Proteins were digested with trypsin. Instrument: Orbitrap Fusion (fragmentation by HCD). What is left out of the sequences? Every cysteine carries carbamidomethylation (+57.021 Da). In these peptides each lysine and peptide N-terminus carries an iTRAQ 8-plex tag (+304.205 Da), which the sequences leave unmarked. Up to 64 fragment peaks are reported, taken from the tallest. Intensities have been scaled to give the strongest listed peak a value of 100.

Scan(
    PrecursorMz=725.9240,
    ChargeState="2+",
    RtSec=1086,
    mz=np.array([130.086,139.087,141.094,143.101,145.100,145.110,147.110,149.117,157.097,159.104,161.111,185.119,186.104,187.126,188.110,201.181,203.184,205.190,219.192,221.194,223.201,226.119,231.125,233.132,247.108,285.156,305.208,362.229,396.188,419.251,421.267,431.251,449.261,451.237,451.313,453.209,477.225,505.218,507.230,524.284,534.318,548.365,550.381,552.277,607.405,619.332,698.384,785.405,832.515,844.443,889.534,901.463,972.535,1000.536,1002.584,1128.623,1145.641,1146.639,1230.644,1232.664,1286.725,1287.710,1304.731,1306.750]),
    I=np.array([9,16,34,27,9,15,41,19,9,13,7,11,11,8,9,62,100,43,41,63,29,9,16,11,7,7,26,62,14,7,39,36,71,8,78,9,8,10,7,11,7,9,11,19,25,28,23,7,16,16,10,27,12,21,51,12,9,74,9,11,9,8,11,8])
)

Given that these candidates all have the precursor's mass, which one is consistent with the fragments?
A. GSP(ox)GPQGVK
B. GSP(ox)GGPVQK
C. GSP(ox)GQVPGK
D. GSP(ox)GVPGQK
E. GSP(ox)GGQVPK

A. Matching the b and y ions to the spectrum gives 12 for A, 8 for B, 8 for C, 8 for D and 9 for E.

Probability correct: 90%
Peak identities: 285.16 is internal QGV, 362.23 is b1, 396.19 is internal P(ox)GPQ, 421.27 is a2, 431.25 is b2-H2O, 449.26 is b2, 451.31 is y1, 453.21 is internal P(ox)GPQG, 534.32 is a3, 550.38 is y2, 552.28 is internal P(ox)GPQGV, 607.41 is y3, 619.33 is b4, 832.52 is y5, 844.44 is b6, 889.53 is y6, 901.46 is b7, 972.54 is a8, 1000.54 is b8, 1002.58 is y7